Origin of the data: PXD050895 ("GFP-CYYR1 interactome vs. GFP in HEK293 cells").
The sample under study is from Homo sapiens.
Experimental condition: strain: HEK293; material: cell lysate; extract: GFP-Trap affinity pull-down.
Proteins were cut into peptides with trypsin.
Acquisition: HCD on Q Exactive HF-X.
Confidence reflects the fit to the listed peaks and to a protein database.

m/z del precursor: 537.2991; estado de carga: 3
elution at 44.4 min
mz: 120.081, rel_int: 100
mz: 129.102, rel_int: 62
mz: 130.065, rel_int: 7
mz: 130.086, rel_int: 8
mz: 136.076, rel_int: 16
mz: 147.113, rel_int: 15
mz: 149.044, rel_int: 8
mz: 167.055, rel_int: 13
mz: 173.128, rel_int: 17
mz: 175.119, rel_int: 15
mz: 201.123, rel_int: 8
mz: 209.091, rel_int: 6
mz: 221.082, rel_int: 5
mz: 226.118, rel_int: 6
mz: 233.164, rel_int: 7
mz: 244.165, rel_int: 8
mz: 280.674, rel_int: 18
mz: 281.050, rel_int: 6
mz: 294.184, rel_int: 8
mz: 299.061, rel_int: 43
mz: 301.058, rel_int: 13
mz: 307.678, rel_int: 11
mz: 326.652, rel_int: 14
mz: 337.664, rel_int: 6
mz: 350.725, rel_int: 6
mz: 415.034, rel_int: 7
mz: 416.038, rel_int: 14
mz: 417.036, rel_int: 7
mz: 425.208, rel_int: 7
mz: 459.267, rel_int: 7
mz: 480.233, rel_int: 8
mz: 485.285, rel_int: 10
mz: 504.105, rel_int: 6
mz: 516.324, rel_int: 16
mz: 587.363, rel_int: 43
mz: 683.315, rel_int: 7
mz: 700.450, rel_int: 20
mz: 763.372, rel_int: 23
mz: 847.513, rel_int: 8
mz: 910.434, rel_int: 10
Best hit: KTNNFSAFLANVRK
Assignment confidence: probable
Molecular formula: C72H116N22O20
Calculated monoisotopic mass: 1608.8736 Da
Explained intensity: 52%
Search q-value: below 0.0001
Protein: Kinetochore protein Spc25 (SPC25, Q9HBM1)
Species: Homo sapiens
Peak assignments: 120.081 F immonium, 129.102 y1-18, 130.086 y1-17, 147.113 y1, 294.184 y5^2, 337.664 b6-18^2, 350.725 y6^2, 516.324 y4, 587.363 y5, 700.450 y6, 763.372 b7, 847.513 y7, 910.434 b8